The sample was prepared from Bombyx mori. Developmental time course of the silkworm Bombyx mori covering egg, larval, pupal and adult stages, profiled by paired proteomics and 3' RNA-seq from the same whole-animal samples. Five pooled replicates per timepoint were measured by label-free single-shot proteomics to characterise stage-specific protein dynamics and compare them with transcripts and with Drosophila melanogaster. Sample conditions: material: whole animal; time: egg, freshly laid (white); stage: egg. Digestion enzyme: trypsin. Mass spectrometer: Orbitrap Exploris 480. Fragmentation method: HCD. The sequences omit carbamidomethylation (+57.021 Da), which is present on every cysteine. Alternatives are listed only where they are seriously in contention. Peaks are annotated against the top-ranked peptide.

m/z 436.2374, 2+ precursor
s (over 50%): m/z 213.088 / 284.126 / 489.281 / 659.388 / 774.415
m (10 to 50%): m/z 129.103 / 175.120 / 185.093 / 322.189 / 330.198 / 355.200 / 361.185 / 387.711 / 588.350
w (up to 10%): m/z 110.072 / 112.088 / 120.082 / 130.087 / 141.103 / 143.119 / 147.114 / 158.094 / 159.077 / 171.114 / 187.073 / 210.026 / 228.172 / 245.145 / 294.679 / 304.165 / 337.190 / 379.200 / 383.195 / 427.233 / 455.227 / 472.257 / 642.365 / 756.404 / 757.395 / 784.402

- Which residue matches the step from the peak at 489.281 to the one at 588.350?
  The gap amounts to 99.069; the matching residue is valine (V) at residue mass 99.068.

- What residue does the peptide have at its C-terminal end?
  R, arginine.

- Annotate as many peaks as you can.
  m/z 112.088: imm. R-NH3
m/z 143.119: AV-CO internal
m/z 158.094: y1-NH3
m/z 159.077: DA-CO internal
m/z 171.114: AV internal
m/z 175.120: y1
m/z 185.093: a2
m/z 187.073: DA internal
m/z 213.088: b2
m/z 228.172: VK internal
m/z 245.145: y4++
m/z 284.126: b3
m/z 294.679: y5++
m/z 304.165: y2
m/z 330.198: y6++
m/z 355.200: a4
m/z 361.185: y3
m/z 379.200: y7-NH3++
m/z 383.195: b4
m/z 387.711: y7++
m/z 427.233: precursor-H2O++
m/z 472.257: y4-NH3
m/z 489.281: y4
m/z 588.350: y5
m/z 642.365: y6-NH3
m/z 659.388: y6
m/z 756.404: y7-H2O
m/z 757.395: y7-NH3
m/z 774.415: y7

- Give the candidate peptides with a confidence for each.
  {"PDAVKGER": 0.99}

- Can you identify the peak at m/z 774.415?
  What appears at m/z 774.415 is y7, namely the last 7 residues (DAVKGER), charge 1+.

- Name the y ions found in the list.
  y1, y2, y3, y4, y5, y6 and y7.

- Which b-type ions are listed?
  b2, b3 and b4.